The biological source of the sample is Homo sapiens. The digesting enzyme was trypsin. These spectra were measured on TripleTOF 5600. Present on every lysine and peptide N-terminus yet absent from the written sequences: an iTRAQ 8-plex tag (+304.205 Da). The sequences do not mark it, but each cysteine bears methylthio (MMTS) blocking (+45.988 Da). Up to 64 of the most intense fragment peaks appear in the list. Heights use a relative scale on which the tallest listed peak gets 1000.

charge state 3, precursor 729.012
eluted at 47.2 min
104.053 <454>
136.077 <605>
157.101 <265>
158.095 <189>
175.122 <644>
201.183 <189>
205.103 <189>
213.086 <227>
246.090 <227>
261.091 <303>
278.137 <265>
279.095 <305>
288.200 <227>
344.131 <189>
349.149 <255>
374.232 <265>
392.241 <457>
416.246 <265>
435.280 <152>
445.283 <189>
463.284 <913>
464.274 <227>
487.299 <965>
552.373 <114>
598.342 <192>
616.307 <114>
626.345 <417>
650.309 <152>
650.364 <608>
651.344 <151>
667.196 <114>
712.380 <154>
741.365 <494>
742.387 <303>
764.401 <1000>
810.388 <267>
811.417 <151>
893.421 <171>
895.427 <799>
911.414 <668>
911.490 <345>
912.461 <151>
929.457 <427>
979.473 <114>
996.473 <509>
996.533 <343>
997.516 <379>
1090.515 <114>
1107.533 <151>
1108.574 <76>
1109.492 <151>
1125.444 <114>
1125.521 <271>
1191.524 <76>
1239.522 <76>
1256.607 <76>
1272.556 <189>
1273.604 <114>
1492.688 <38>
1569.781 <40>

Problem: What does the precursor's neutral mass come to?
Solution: First m/z − 1.00728, then × 3: 2184.014 Da.

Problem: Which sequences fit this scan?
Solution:
#1 SAYDSTMETMNYAQIR	0.99

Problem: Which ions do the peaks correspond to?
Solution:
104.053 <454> imm(M)
136.077 <605> imm(Y)
157.101 <265> ?
158.095 <189> y(1)-17
175.122 <644> y(1)
201.183 <189> ?
205.103 <189> ?
213.086 <227> ?
246.090 <227> MN internal
261.091 <303> ME internal
278.137 <265> ?
279.095 <305> YD internal
288.200 <227> y(2)
344.131 <189> ?
349.149 <255> NYA internal
374.232 <265> ?
392.241 <457> b(1)
416.246 <265> ?
435.280 <152> a(2)
445.283 <189> ?
463.284 <913> b(2)
464.274 <227> ?
487.299 <965> y(4)
552.373 <114> ?
598.342 <192> a(3)
616.307 <114> ?
626.345 <417> b(3)
650.309 <152> ?
650.364 <608> y(5)
651.344 <151> ?
667.196 <114> ?
712.380 <154> ?
741.365 <494> b(4)
742.387 <303> ?
764.401 <1000> y(6)
810.388 <267> b(5)-18
811.417 <151> ?
893.421 <171> ?
895.427 <799> ?
911.414 <668> ?
911.490 <345> ?
912.461 <151> ?
929.457 <427> b(6)
979.473 <114> y(8)-17
996.473 <509> ?
996.533 <343> ?
997.516 <379> ?
1090.515 <114> ?
1107.533 <151> y(9)-18
1108.574 <76> ?
1109.492 <151> ?
1125.444 <114> ?
1125.521 <271> y(9)
1191.524 <76> ?
1239.522 <76> ?
1256.607 <76> ?
1272.556 <189> b(9)-18
1273.604 <114> ?
1492.688 <38> ?
1569.781 <40> ?